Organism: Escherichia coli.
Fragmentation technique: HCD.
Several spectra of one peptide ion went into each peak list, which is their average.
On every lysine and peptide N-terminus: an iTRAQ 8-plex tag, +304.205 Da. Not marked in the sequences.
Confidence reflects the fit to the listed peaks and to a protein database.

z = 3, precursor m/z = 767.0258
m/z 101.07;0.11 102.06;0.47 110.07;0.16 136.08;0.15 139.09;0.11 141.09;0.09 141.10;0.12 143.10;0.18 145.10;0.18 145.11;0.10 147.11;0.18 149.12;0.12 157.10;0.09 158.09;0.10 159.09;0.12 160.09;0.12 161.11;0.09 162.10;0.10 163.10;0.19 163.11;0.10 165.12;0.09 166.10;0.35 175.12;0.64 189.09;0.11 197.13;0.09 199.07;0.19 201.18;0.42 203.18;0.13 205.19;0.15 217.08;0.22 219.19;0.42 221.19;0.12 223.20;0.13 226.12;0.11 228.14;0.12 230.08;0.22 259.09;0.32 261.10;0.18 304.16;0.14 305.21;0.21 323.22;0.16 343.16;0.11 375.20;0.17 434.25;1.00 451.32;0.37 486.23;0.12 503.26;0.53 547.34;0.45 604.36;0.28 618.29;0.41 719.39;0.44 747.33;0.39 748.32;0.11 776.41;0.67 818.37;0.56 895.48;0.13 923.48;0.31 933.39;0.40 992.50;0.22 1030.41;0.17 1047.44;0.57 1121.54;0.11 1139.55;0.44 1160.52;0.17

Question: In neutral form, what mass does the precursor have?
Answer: 2298.056 Da, the result of (m/z minus 1.00728) times 3.

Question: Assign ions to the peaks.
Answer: 175.12 y1 | 304.16 y2 | 375.20 y3 | 503.26 y4 | 618.29 y5 | 747.33 y6 | 818.37 y7 | 933.39 y8 | 1047.44 y9 | 1160.52 y10 | 434.25 b1 | 547.34 b2 | 604.36 b3 | 719.39 b4 | 776.41 b5 | 923.48 b6 | 1139.55 b8 | 158.09 y1-NH3 | 486.23 y4-NH3 | 1030.41 y9-NH3 | 992.50 b7-H2O | 1121.54 b8-H2O | 895.48 a6 | 189.09 int SE-CO | 199.07 int SE-H2O | 217.08 int SE | 228.14 int LN | 230.08 int ND | 343.16 int LND | 101.07 immonium Q | 102.06 immonium E | 305.21 intact tag | 748.32 y6 13C

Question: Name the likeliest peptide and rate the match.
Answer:
1. EIGN[Deamidated]GFSELNDAEDQAER (99%)

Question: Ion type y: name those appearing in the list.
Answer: y1, y2, y3, y4, y5, y6, y7, y8, y9 and y10.

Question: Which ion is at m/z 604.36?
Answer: m/z 604.36 is identified as b3, representing the first 3 residues (EIG), charge 1+.

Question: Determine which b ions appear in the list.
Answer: b1, b2, b3, b4, b5, b6 and b8.

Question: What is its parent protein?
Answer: Lysine--tRNA ligase, heat inducible (lysU, P0A8N5), residues 422 to 439.